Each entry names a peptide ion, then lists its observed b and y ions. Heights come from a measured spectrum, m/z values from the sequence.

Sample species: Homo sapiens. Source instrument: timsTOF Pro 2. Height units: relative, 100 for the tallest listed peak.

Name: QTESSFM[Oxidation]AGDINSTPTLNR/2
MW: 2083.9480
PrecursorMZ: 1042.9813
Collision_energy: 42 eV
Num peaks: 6
600.346 46 y5
788.426 75 y7
902.469 89 y8
955.383 100 b9
1187.601 62 y11
1405.674 77 y13

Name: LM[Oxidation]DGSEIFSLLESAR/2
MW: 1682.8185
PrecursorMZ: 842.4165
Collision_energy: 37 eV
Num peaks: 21
261.127 74 b2
333.188 61 y3
376.154 80 b3
433.175 67 b4
462.231 84 y4
520.207 59 b5
575.315 49 y5
649.250 39 b6
688.399 12 y6
762.334 44 b7
775.431 100 y7
909.402 51 b8
922.499 53 y8
996.434 39 b9
1035.583 54 y9
1109.518 37 b10
1164.626 50 y10
1222.602 12 b11
1251.658 42 y11
1308.679 67 y12
1423.706 36 y13

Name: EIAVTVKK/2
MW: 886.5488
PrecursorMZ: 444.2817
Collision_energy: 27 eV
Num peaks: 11
243.134 13 b2
275.208 10 y2
314.171 22 b3
374.276 27 y3
413.239 9 b4
475.324 29 y4
514.287 6 b5
574.392 16 y5
645.429 100 y6
741.451 7 b7
758.513 15 y7

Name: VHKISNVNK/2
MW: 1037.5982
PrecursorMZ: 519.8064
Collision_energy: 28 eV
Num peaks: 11
237.135 43 b2
365.230 33 b3
478.314 26 b4
561.299 26 y5
565.346 24 b5
674.383 22 y6
679.389 18 b6
778.457 19 b7
802.478 100 y7
892.500 24 b8
939.537 15 y8

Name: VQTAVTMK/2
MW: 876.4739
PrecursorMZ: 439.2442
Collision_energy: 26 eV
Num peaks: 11
228.134 5 b2
278.153 10 y2
329.182 5 b3
379.201 19 y3
400.219 2 b4
478.269 5 y4
499.287 5 b5
549.307 16 y5
600.335 2 b6
650.354 100 y6
778.413 27 y7

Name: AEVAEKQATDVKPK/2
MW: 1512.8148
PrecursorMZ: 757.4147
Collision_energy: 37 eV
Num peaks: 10
300.155 85 b3
471.329 66 y4
500.235 31 b5
687.404 100 y6
756.389 75 b7
758.441 79 y7
827.426 94 b8
886.499 84 y8
1142.569 72 b11
1270.664 60 b12

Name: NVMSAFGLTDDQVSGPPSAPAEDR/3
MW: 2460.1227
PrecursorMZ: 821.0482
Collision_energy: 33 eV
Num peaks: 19
290.146 50 y2
470.230 100 y9^2+
490.226 20 y4
498.741 43 y10^2+
503.228 24 b5
542.257 55 y11^2+
587.278 60 y5
650.297 44 b6
658.315 9 y6
707.318 60 b7
820.402 40 b8
821.371 51 y16^2+
842.400 42 y8
939.453 24 y9
996.474 26 y10
1083.506 41 y11
1151.504 8 b11
1182.575 17 y12
1378.631 35 b13

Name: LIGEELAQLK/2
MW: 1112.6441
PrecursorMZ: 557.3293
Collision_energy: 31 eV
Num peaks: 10
260.197 34 y2
388.255 35 y3
413.239 29 b4
459.293 41 y4
572.377 22 y5
701.419 25 y6
830.462 11 y7
854.462 18 b8
887.483 100 y8
1000.567 31 y9

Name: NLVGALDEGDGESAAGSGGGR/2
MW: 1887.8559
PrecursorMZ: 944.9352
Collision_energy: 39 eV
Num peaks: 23
327.203 11 b3
346.183 45 y4
384.224 29 b4
433.215 21 y5
455.261 54 b5
490.237 68 y6
561.274 43 y7
568.345 50 b6
632.311 100 y8
683.372 38 b7
719.343 76 y9
812.415 59 b8
848.386 31 y10
869.436 26 b9
905.407 46 y11
984.463 26 b10
1020.434 40 y12
1041.485 56 b11
1077.456 35 y13
1170.527 24 b12
1321.525 9 y15
1543.687 11 b17
1562.668 64 y18

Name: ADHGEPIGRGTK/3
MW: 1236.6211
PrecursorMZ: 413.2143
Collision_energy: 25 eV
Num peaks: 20
248.160 13 y2
304.127 37 b6^2+
305.182 13 y3
324.130 11 b3
364.724 42 y7^2+
381.152 25 b4
457.756 16 y9^2+
467.230 18 b9^2+
495.741 21 b10^2+
510.194 75 b5
518.305 100 y5
526.286 48 y10^2+
546.265 12 b11^2+
583.799 22 y11^2+
607.247 42 b6
631.389 74 y6
720.331 15 b7
728.441 49 y7
857.484 7 y8
914.505 15 y9